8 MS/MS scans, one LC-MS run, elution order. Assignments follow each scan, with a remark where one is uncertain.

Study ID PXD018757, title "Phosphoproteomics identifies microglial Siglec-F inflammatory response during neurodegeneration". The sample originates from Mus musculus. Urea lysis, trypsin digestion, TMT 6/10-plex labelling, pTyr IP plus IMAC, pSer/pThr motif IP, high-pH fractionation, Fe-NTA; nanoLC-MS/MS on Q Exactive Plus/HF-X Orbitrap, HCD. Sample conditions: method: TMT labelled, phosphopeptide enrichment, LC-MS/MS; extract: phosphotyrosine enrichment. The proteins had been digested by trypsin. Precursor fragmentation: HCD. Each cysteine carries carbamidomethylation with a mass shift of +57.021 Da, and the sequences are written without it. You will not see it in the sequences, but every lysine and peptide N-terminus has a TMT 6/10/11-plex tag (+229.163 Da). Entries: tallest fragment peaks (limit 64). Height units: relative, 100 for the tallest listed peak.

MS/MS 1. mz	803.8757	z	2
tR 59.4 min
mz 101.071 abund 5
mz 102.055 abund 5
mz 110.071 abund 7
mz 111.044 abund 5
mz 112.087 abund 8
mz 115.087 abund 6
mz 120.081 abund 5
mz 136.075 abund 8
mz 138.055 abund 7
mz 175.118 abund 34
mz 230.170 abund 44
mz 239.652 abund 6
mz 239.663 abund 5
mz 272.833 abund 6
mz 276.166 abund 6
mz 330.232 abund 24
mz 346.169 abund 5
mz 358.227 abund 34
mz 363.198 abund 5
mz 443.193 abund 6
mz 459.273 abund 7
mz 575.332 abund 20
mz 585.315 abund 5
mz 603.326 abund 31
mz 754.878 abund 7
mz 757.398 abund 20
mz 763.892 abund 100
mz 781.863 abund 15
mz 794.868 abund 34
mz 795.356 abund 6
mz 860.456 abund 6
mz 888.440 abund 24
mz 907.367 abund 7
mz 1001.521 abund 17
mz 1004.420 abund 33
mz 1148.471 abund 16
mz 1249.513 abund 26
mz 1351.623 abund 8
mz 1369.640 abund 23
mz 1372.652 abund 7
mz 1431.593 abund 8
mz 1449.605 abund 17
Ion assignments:
m/z 175.118: y1
m/z 276.166: y2
m/z 363.198: y3
m/z 907.367: y7
m/z 1004.420: y8
m/z 1148.471: y10
m/z 1249.513: y11
m/z 358.227: b1
m/z 459.273: b2
m/z 603.326: b4
m/z 757.398: b6
m/z 888.440: b7
m/z 1001.521: b8
m/z 346.169: y3-17
m/z 585.315: b4-18
m/z 330.232: a1
m/z 575.332: a4
m/z 754.878: precursor-98^2
m/z 794.868: precursor-18^2
m/z 795.356: precursor-17^2
m/z 101.071: Imm-Q
m/z 112.087: Imm-R-17
m/z 136.075: Imm-Y
m/z 230.170: tag ion
Best candidate: QTGSPGMIY[+79.9663]STR
Probability correct: 0.99
Error: -3.5 ppm
Intensity explained: 64%
Bond coverage: 10 of 11
Protein's organism: Mus musculus
Observed mass: 1605.737 Da
Order not fixed by the main ion series: G3-S4

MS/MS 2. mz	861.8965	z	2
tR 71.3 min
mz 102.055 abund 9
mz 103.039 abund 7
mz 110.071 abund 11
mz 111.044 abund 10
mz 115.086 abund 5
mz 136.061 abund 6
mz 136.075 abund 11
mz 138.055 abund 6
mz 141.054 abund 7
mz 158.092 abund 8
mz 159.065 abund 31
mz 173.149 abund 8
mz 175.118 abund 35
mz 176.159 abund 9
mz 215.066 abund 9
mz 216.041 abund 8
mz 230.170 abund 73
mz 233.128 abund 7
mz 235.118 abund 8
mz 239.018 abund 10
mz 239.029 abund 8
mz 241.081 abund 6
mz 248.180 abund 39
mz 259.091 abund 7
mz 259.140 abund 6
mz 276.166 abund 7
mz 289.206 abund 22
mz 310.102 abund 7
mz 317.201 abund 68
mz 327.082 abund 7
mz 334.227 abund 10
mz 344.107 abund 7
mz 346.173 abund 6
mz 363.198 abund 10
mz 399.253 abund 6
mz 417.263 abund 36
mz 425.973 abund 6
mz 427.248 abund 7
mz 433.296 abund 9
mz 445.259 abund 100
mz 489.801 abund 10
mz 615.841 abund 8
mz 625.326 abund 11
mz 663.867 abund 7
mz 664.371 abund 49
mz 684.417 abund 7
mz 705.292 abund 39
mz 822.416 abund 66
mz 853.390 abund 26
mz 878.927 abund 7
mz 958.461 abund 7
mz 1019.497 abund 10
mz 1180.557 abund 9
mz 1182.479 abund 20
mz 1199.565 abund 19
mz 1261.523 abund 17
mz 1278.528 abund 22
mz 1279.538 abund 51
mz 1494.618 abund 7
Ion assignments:
m/z 175.118: y1
m/z 276.166: y2
m/z 363.198: y3
m/z 705.292: y5
m/z 1278.528: y10
m/z 317.201: b1
m/z 445.259: b2
m/z 1261.523: b8
m/z 158.092: y1-17
m/z 259.140: y2-17
m/z 346.173: y3-17
m/z 427.248: b2-18
m/z 289.206: a1
m/z 417.263: a2
m/z 853.390: precursor-17^2
m/z 136.075: Imm-Y
m/z 216.041: Imm-Y(ph)
m/z 230.170: tag ion
Best candidate: SQPPYTDY[+79.9663]VSTR
Probability correct: 0.60
Other contenders: SQPPY[+79.9663]TDYVSTR (prob. 0.25); SQPPYT[+79.9663]DYVSTR (prob. 0.15)
Localization is not certain.
Protein's organism: Mus musculus
Observed mass: 1721.778 Da

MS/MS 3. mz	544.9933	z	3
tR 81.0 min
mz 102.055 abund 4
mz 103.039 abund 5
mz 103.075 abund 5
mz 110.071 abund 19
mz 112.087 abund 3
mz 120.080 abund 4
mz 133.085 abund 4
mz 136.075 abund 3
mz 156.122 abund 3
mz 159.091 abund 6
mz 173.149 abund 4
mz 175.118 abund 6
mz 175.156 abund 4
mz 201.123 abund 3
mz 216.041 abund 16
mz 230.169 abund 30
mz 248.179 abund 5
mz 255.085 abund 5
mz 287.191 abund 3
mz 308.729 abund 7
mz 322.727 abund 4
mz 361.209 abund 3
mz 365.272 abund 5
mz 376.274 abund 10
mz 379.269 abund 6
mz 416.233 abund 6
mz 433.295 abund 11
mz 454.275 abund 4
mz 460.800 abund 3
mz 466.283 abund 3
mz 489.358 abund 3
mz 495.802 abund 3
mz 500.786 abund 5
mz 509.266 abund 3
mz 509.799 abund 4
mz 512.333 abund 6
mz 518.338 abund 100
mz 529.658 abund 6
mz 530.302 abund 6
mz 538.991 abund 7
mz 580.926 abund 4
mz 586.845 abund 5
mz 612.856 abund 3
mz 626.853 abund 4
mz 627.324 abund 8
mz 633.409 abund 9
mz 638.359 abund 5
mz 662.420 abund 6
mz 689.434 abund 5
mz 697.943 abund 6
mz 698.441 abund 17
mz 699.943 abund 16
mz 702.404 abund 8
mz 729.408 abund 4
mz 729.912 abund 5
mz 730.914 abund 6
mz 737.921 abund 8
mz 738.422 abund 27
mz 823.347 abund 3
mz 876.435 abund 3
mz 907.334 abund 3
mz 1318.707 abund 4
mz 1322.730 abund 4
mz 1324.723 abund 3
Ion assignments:
m/z 376.274: y1
m/z 433.295: y2
m/z 633.409: y4
m/z 876.435: y5
m/z 287.191: b1
m/z 322.727: b2^2
m/z 379.269: b3^2
m/z 500.786: b4^2
m/z 512.333: precursor-98^3
m/z 538.991: precursor-18^3
m/z 136.075: Imm-Y
m/z 216.041: Imm-Y(ph)
m/z 230.169: tag ion
Best candidate: GKLY[+79.9663]SLGK
Probability correct: 0.90
Error: -2.4 ppm
Intensity explained: 22%
Bond coverage: 6 of 7
Protein's organism: Mus musculus
Observed mass: 1631.958 Da
Order not fixed by the main ion series: S5-L6

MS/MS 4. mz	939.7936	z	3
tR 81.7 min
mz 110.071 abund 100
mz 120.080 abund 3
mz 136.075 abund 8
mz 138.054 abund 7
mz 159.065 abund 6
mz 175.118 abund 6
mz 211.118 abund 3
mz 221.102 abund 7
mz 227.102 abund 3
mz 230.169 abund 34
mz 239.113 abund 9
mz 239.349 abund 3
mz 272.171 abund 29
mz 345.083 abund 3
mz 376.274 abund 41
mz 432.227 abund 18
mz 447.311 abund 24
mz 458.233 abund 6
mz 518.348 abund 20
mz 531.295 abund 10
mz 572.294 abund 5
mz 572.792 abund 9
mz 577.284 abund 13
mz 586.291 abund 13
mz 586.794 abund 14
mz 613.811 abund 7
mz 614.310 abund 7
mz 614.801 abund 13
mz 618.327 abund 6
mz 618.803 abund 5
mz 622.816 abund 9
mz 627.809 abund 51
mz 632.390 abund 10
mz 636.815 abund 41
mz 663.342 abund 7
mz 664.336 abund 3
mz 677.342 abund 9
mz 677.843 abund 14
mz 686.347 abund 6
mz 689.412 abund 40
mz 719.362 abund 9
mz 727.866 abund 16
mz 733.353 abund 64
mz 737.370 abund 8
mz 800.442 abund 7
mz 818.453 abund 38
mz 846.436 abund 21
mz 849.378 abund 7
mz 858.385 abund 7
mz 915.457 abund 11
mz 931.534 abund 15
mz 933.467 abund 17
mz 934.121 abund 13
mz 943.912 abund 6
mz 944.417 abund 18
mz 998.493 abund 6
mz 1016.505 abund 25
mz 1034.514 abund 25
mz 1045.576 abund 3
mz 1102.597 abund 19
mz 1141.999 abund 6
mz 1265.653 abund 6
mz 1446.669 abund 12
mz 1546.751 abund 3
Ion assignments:
m/z 376.274: y1
m/z 447.311: y2
m/z 518.348: y3
m/z 632.390: y4
m/z 689.412: y5
m/z 818.453: y6
m/z 931.534: y7
m/z 1045.576: y8
m/z 1102.597: y9
m/z 1265.653: y10
m/z 432.227: b2
m/z 531.295: b3
m/z 618.327: b4
m/z 733.353: b5
m/z 846.436: b6
m/z 933.467: b7
m/z 1034.514: b8
m/z 586.291: b9^2
m/z 858.385: b13^2
m/z 943.912: b15^2
m/z 800.442: y6-18
m/z 915.457: b7-18
m/z 1016.505: b8-18
m/z 577.284: b9-18^2
m/z 627.809: b10-98^2
m/z 677.342: b11-98^2
m/z 727.866: b12-98^2
m/z 849.378: b13-18^2
m/z 1141.999: b19-17^2
m/z 934.121: precursor-17^3
m/z 211.118: internal TH-28
m/z 221.102: internal TH-18
m/z 239.113: internal TH
m/z 110.071: Imm-H
m/z 136.075: Imm-Y
m/z 230.169: tag ion
m/z 586.794: b9^2+i
m/z 677.843: b11-98^2+i
Best candidate: SDVSDISTHT[+79.9663]VTYGNIEGNAAK
Probability correct: 0.50
Other contenders: SDVSDISTHTVT[+79.9663]YGNIEGNAAK (prob. 0.35); SDVSDISTHTVTY[+79.9663]GNIEGNAAK (prob. 0.15)
Localization is not certain.
Protein's organism: Mus musculus
Observed mass: 2816.359 Da

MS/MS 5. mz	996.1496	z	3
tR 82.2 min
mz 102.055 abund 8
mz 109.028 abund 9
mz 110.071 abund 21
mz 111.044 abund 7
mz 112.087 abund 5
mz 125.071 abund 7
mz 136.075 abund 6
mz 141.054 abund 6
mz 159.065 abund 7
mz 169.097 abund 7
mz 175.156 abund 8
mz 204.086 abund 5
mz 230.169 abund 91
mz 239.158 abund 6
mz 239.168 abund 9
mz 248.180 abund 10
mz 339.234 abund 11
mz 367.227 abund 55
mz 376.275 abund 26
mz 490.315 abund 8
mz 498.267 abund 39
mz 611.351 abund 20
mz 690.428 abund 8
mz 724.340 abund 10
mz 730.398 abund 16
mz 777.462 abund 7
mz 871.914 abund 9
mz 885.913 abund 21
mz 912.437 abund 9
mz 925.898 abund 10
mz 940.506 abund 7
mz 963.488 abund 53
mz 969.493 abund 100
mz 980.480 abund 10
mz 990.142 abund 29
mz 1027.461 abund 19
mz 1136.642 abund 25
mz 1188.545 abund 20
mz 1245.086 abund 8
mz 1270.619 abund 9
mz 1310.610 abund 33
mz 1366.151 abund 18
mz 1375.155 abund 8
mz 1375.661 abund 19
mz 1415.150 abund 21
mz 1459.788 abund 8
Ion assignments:
m/z 376.275: y1
m/z 490.315: y2
m/z 690.428: y4
m/z 777.462: y5
m/z 1136.642: y8
m/z 1459.788: y11
m/z 730.398: y11^2
m/z 980.480: y14^2
m/z 1188.545: y18^2
m/z 1245.086: y19^2
m/z 1310.610: y20^2
m/z 367.227: b1
m/z 498.267: b2
m/z 611.351: b3
m/z 912.437: b6
m/z 1027.461: b7
m/z 925.898: b13^2
m/z 339.234: a1
m/z 963.488: precursor-98^3
m/z 990.142: precursor-18^3
m/z 102.055: Imm-E
m/z 110.071: Imm-H
m/z 112.087: Imm-R-17
m/z 136.075: Imm-Y
m/z 230.169: tag ion
Best candidate: HMLGEDDY[+79.9663]TRPPEPVYSTVNK
Probability correct: 0.95
Error: -2.7 ppm
Intensity explained: 64%
Bond coverage: 11 of 20
Protein's organism: Mus musculus
Observed mass: 2985.427 Da
Order not fixed by the main ion series: G4-D6, Y8-R10, P11-E13, P14-Y16, T18-V19

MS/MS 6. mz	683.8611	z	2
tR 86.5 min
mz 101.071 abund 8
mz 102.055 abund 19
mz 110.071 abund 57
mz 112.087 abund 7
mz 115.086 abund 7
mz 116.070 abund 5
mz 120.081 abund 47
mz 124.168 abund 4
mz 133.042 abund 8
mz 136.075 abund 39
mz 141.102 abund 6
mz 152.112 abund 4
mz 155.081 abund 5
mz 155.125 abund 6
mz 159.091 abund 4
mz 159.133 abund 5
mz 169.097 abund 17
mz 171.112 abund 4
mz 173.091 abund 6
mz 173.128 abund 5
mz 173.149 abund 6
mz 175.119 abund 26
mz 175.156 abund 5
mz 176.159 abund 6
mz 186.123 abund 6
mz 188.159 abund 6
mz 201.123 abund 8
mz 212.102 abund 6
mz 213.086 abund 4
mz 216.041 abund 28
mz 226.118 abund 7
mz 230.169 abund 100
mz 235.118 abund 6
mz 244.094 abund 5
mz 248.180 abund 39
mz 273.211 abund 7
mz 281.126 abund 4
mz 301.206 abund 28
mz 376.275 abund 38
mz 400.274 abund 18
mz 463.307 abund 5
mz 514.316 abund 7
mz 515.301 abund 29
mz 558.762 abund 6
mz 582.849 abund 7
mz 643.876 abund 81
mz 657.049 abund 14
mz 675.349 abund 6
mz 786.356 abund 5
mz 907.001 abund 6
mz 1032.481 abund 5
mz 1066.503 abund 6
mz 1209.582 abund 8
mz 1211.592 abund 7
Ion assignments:
m/z 376.275: y1
m/z 463.307: y2
m/z 1066.503: y6
m/z 301.206: b1
m/z 400.274: b2
m/z 514.316: b3
m/z 273.211: a1
m/z 675.349: precursor-17^2
m/z 120.081: Imm-F
m/z 136.075: Imm-Y
m/z 216.041: Imm-Y(ph)
m/z 230.169: tag ion
Best candidate: AVNY[+79.9663]FSK
Probability correct: 0.95
Error: -1.7 ppm
Intensity explained: 41%
Bond coverage: 5 of 6
Observed mass: 1365.708 Da
Order not fixed by the main ion series: Y4-F5

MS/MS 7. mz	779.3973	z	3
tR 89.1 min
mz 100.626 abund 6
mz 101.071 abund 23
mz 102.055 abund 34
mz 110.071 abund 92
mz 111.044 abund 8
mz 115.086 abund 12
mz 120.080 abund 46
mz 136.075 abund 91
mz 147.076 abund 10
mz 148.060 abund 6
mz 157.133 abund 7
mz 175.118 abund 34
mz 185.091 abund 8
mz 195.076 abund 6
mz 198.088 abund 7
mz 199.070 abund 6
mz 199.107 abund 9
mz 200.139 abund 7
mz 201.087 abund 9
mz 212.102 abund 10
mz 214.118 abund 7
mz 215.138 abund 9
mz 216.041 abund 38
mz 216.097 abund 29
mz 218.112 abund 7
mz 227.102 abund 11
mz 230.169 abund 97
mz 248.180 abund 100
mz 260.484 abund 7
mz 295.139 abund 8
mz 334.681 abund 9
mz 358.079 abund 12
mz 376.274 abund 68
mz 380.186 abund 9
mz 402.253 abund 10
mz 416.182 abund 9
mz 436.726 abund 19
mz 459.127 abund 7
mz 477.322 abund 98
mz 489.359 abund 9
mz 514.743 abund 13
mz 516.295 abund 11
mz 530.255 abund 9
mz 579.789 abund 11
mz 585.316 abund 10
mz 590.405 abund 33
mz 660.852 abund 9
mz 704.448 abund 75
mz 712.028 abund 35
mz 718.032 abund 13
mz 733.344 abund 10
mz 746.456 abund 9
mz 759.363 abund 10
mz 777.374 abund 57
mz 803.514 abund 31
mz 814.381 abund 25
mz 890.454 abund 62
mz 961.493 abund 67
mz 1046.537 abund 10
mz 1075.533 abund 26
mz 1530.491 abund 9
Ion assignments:
m/z 376.274: y1
m/z 477.322: y2
m/z 590.405: y3
m/z 704.448: y4
m/z 803.514: y5
m/z 1046.537: y6
m/z 402.253: b2
m/z 516.295: b3
m/z 777.374: b5
m/z 890.454: b6
m/z 961.493: b7
m/z 1075.533: b8
m/z 759.363: b5-18
m/z 198.088: internal NT-18
m/z 214.118: internal VN
m/z 215.138: internal TL
m/z 216.097: internal NT
m/z 358.079: internal NY[+79.9663]
m/z 459.127: internal TNY[+79.9663]
m/z 136.075: Imm-Y
m/z 216.041: Imm-Y(ph)
m/z 230.169: tag ion
Best candidate: TANCTLANTNY[+79.9663]VNITK
Probability correct: 0.90
Other contenders: TANCTLANT[+79.9663]NYVNITK (prob. 0.05)
Localization is not certain.
Error: +2.2 ppm
Intensity explained: 56%
Bond coverage: 12 of 15
Protein's organism: Mus musculus
Observed mass: 2335.170 Da
Order not fixed by the main ion series: T1-A2, C4-T5, T9-N10

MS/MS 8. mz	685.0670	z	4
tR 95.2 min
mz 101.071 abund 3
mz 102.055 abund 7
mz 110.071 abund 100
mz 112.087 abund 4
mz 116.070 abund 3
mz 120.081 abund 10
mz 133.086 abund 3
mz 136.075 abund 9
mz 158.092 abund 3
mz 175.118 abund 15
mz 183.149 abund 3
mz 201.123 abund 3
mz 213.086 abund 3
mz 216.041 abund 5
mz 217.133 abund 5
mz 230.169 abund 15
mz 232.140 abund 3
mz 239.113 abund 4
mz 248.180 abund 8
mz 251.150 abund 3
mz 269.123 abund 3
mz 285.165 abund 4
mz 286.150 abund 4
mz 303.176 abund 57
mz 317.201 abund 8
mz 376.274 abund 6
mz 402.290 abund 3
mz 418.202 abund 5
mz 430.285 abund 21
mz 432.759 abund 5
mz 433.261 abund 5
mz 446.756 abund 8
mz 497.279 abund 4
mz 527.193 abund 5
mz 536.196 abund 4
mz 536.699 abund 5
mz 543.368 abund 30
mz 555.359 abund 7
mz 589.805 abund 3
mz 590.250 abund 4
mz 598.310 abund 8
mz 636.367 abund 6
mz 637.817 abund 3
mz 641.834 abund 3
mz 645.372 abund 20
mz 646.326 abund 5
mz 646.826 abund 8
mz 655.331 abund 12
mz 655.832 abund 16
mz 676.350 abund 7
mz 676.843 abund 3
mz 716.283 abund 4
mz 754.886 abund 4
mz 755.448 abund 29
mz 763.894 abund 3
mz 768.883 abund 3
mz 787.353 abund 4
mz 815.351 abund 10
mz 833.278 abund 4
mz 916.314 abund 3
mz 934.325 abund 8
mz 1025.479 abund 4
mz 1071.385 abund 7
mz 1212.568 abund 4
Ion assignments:
m/z 175.118: y1
m/z 303.176: y2
m/z 418.202: y3
m/z 590.250: y5
m/z 833.278: y6
m/z 934.325: y7
m/z 1071.385: y8
m/z 536.196: y8^2
m/z 317.201: b1
m/z 430.285: b2
m/z 543.368: b3
m/z 755.448: b5
m/z 446.756: b6^2
m/z 497.279: b7^2
m/z 598.310: b9^2
m/z 655.331: b10^2
m/z 158.092: y1-17
m/z 285.165: y2-18
m/z 286.150: y2-17
m/z 916.314: y7-18
m/z 527.193: y8-18^2
m/z 646.326: b10-18^2
m/z 768.883: b12-17^2
m/z 402.290: a2
m/z 213.086: internal PD
m/z 239.113: internal HT
m/z 251.150: internal LH
m/z 101.071: Imm-Q
m/z 110.071: Imm-H
m/z 112.087: Imm-R-17
m/z 120.081: Imm-F
m/z 136.075: Imm-Y
m/z 216.041: Imm-Y(ph)
m/z 230.169: tag ion
m/z 536.699: y8^2+i
m/z 646.826: b10-18^2+i
m/z 655.832: b10^2+i
Best candidate: SLLPDHTSDNPFLHTY[+79.9663]GDDQR
Probability correct: 0.99
Error: +0.2 ppm
Intensity explained: 76%
Bond coverage: 15 of 20
Protein's organism: Mus musculus
Observed mass: 2736.239 Da
Order not fixed by the main ion series: P4-D5, S8-D9, P11-L13, G17-D18